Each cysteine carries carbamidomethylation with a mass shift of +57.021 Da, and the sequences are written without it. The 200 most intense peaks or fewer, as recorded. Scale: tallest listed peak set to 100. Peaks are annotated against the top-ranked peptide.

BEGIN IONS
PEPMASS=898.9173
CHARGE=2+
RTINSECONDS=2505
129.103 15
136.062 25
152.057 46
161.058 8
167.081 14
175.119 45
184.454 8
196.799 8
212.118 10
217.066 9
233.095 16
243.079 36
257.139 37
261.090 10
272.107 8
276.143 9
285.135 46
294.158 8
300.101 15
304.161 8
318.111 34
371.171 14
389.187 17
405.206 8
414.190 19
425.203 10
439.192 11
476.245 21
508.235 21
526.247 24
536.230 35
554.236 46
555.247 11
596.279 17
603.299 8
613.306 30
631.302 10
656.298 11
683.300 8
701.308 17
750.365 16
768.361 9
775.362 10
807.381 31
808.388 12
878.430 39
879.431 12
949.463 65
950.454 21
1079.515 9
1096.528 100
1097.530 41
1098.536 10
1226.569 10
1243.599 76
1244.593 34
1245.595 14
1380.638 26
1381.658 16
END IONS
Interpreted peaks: 175.119 is y1, 233.095 is a2, 243.079 is b2-18, 257.139 is internal HF-28, 261.090 is b2, 285.135 is internal HF, 294.158 is internal GVH, 300.101 is b3-18, 304.161 is y2, 318.111 is b3, 405.206 is y3, 439.192 is internal HATE, 476.245 is y4, 526.247 is a5, 536.230 is b5-18, 554.236 is b5, 596.279 is y5-17, 613.306 is y5, 683.300 is b6-18, 701.308 is b6, 750.365 is y6, 807.381 is y7, 808.388 is y7 iso1, 878.430 is y8, 879.431 is y8 iso1, 949.463 is y9, 1079.515 is y10-17, 1096.528 is y10, 1097.530 is y10 iso1, 1098.536 is y10 iso2, 1226.569 is y11-17, 1243.599 is y11, 1244.593 is y11 iso1, 1245.595 is y11 iso2, 1380.638 is y12
Rank 1: EMGVHFFAAGHHATER
Probability correct: 0.99
Modified residues: none | Precursor mass error: -0.7 ppm | Matched intensity: 74% | From protein: GTP cyclohydrolase 1 type 2 homolog (PMI0556, B4ESP6) | Residues: 205-220 | Taxon: Proteus mirabilis | Measured neutral mass: 1795.820 Da

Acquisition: The study's record names Candida albicans and Proteus mirabilis HI4320. Conditions of this sample: strain: HI4320; medium: KBM cell culture medium; treatment: none (unconditioned medium); time: 5 h. Digestion protease: trypsin. What were the spectra measured on? Q Exactive HF.